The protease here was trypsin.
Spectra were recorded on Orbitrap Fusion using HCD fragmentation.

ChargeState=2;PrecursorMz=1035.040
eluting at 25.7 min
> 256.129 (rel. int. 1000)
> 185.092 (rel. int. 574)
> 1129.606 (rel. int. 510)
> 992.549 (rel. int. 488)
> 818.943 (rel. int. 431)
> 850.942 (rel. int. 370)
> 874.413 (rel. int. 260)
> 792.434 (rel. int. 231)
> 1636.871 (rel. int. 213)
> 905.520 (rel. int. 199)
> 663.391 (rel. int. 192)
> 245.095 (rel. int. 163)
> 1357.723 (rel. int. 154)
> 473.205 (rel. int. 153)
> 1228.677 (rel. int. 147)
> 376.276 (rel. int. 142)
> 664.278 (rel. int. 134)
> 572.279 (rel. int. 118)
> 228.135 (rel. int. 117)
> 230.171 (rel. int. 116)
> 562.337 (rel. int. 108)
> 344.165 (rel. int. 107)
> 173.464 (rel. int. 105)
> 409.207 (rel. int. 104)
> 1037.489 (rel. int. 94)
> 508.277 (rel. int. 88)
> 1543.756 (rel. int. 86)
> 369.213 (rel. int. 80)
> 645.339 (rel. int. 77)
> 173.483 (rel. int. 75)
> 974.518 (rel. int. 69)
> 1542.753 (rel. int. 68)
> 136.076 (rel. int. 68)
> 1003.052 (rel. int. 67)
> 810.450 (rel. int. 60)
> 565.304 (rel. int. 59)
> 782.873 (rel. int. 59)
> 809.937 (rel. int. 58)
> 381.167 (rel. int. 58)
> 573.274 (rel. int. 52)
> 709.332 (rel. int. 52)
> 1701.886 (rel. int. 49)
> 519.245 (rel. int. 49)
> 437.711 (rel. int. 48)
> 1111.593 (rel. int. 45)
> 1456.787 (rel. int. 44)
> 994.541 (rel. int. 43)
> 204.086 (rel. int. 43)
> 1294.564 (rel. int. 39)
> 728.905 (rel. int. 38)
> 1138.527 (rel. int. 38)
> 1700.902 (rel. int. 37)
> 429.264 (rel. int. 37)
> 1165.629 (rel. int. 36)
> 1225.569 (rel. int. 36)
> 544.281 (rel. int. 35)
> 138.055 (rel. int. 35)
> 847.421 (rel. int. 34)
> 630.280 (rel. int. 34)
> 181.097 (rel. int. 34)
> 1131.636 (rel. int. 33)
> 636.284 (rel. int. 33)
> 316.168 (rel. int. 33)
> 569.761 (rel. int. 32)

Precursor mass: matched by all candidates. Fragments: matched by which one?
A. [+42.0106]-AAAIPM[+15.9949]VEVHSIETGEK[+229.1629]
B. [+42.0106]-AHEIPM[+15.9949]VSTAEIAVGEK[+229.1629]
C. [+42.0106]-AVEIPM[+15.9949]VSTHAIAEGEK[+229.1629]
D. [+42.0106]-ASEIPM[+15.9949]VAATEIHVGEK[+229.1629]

Answer: A

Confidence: secure, 99%
Identified fragments: 185.092 [b2], 228.135 [a3], 230.171 [cleaved tag], 245.095 [internal PM[+15.9949]], 256.129 [b3], 344.165 [internal PM[+15.9949]V], 369.213 [b4], 376.276 [y1], 473.205 [internal PM[+15.9949]VE], 562.337 [y3], 565.304 [y8++], 572.279 [internal PM[+15.9949]VEV], 663.391 [y4], 709.332 [internal PM[+15.9949]VEVH], 728.905 [y11++], 792.434 [y5], 818.943 [y13-CH4SO++], 847.421 [b16++], 850.942 [y13++], 905.520 [y6], 992.549 [y7], 1003.052 [precursor-CH4SO++], 1111.593 [y8-H2O], 1129.606 [y8], 1228.677 [y9], 1357.723 [y10], 1456.787 [y11], 1636.871 [y13-CH4SO], 1700.902 [y13]